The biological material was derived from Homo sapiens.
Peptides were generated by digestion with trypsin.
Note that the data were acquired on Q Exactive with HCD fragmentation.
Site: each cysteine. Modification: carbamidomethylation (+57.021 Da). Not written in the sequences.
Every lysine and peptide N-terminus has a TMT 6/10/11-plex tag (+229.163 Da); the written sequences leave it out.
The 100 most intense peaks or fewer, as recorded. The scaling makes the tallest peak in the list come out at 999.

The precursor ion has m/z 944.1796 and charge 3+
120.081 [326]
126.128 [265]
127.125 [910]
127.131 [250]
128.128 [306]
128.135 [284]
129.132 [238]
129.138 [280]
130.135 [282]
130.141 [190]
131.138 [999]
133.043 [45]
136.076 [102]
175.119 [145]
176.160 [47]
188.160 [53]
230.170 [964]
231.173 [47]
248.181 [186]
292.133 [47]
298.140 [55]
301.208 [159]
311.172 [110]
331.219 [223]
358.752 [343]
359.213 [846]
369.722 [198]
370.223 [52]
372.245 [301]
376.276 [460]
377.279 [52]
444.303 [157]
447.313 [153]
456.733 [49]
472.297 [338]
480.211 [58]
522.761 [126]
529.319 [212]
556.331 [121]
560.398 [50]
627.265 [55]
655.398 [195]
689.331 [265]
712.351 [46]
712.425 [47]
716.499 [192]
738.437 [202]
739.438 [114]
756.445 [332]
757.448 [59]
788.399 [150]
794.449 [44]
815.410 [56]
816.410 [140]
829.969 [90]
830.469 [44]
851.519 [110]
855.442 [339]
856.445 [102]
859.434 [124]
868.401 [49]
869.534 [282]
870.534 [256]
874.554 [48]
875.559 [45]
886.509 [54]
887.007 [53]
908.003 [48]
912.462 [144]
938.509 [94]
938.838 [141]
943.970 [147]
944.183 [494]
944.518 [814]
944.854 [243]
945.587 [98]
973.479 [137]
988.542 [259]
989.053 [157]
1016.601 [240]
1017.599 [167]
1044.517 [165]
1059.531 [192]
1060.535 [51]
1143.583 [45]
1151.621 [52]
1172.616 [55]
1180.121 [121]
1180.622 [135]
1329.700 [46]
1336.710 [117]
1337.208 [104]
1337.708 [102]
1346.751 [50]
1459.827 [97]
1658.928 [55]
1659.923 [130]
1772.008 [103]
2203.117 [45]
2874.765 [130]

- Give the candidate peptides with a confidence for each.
  1) EIGPNDGFLAQLCQLNDRLAK	near certain, 99%

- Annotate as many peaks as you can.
  reporter ion (131.138), tag ion (230.170), reporter ion (127.125), b1 (359.213), prec³⁺ isotope (944.518), prec³⁺ (944.183), y1 (376.276), y4²⁺ (358.752), b6 (855.442), b2 (472.297), immonium F (120.081), reporter ion (128.128), reporter ion (128.135), reporter ion (130.135), reporter ion (129.138), reporter ion (126.128), reporter ion (127.131), prec³⁺ 2nd isotope (944.854), reporter ion (129.132), a1 (331.219), b3 (529.319), y4 (716.499), b8 (1059.531), reporter ion (130.141), a2 (444.303), y2 (447.313), b7 (912.462), prec-NH3³⁺ isotope (938.838), y19²⁺ isotope (1180.622), y19²⁺ (1180.121), y13 (1772.008), b6 isotope (856.445), y10 (1459.827), prec-NH3³⁺ (938.509), y12²⁺ (829.969), b9 (1172.616), y12 (1658.928), y13²⁺ (886.509), y13²⁺ isotope (887.007), y1 isotope (377.279), y18²⁺ (1151.621), b8 isotope (1060.535), y3 (560.398), y9 (1346.751), tag ion isotope (231.173), immonium C(cam) (133.043), y11²⁺ (794.449), y12²⁺ isotope (830.469)